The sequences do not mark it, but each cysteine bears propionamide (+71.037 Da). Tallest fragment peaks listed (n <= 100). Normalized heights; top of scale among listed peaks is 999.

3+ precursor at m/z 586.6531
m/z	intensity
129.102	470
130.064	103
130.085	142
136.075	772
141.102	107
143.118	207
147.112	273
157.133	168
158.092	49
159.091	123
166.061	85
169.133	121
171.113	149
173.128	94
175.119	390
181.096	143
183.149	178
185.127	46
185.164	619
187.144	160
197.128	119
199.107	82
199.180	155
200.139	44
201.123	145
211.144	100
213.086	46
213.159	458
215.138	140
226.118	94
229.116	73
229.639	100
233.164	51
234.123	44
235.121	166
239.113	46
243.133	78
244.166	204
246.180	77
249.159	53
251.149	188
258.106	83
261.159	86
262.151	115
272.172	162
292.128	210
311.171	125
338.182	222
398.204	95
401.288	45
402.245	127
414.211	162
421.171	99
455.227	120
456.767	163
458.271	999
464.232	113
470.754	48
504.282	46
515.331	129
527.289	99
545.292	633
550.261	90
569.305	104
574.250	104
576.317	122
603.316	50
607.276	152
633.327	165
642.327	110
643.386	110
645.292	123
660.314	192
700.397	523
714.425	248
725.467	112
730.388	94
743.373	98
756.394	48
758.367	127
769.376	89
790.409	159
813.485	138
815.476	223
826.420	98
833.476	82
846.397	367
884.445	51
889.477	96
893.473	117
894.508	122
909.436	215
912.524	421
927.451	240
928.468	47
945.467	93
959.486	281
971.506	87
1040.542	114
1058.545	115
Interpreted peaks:
immonium Y 136.075
y1-NH3 158.092
y1 175.119
y4++ 229.639
b2 251.149
y2 262.151
b3 414.211
y4 458.271
b8-H2O++ 464.232
b4 527.289
y5-H2O 569.305
b5 642.327
y6 700.397
b6 743.373
y7 813.485
b7-H2O 826.420
b8-H2O 927.451
b8 945.467
b9-H2O 1040.542
b9 1058.545
Ranking:
  IHYLDTTTLIEPVSR (prob. 99%)
PTMs: none
Molecular formula: C79H128N20O25
Precursor error: +0.9 ppm
Cleavages seen: 10 of 14
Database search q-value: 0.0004
Protein: Adapter molecule crk (CRK, P46108)
Protein's organism: Homo sapiens
Precursor neutral mass: 1756.937 Da
Stretches of unproven order: I1-H2, I10-E11, P12-V13

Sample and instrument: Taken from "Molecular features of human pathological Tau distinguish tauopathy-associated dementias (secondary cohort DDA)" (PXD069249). The origin of the sample is Homo sapiens. Sample conditions: material: brain tissue, Brodmann area 39; extract: sarkosyl-insoluble fraction; clinical group: corticobasal degeneration. Proteins were subjected to digestion with trypsin. Note that the data were acquired on Q Exactive HF with HCD fragmentation.